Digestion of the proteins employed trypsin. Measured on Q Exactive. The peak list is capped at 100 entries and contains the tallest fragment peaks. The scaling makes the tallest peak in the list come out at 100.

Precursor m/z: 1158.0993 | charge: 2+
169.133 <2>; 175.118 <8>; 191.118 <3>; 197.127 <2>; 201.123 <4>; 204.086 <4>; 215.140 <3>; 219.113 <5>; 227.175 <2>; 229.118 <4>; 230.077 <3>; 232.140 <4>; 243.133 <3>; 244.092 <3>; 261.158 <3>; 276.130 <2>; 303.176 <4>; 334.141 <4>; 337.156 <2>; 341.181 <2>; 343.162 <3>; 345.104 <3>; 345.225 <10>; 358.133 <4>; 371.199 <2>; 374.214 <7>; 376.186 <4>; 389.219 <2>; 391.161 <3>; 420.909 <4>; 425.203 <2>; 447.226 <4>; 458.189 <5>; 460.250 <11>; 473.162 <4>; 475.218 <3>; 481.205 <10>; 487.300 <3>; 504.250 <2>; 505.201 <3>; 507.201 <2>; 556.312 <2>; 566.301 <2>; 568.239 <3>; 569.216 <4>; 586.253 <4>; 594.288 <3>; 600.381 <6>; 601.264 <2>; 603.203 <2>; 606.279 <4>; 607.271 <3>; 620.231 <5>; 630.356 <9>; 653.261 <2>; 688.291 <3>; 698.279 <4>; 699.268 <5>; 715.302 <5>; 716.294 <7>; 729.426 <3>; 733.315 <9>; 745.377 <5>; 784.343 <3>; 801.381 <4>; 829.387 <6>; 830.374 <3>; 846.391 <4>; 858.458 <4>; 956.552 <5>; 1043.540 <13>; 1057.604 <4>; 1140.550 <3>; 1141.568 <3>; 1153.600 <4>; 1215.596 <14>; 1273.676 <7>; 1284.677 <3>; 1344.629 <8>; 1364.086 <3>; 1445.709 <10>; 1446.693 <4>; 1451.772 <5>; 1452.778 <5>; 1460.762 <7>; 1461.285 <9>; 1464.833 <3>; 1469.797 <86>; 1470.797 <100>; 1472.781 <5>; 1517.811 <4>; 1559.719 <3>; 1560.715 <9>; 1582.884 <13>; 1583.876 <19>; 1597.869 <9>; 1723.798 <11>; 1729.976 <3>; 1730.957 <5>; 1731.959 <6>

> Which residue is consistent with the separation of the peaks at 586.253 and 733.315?
That is a gap of 147.062, so it matches phenylalanine (F) (residue mass 147.068).

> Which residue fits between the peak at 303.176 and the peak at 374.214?
Taking the difference yields 71.038, in agreement with alanine (A), residue mass 71.037.

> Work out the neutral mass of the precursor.
Take the m/z, subtract 1.00728, multiply what remains by 2, and you get 2314.184 Da.

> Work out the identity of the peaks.
175.12: y1, 201.12: a2, 229.12: b2, 303.18: y2, 343.16: b3, 345.10: internal-DND, 374.21: y3, 389.22: internal-QFL, 391.16: internal-DQF, 458.19: b4, 473.16: internal-DNDQ, 487.30: y4, 505.20: internal-NDQF, 568.24: b5-H2O, 569.22: b5-NH3, 586.25: b5, 600.38: y5, 715.30: b6-H2O, 716.29: b6-NH3, 729.43: y6, 733.32: b6, 829.39: b7-NH3, 846.39: b7, 956.55: y9, 1057.60: y10, 1273.68: y12, 1451.77: y14-H2O, 1452.78: y14-NH3, 1469.80: y14, 1470.80: y14 isotope, 1582.88: y15, 1583.88: y15 isotope, 1729.98: y16

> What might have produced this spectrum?
LDNDQFLPVDTTGGIELLAQR
Probability: 0.99
Other candidates: none in contention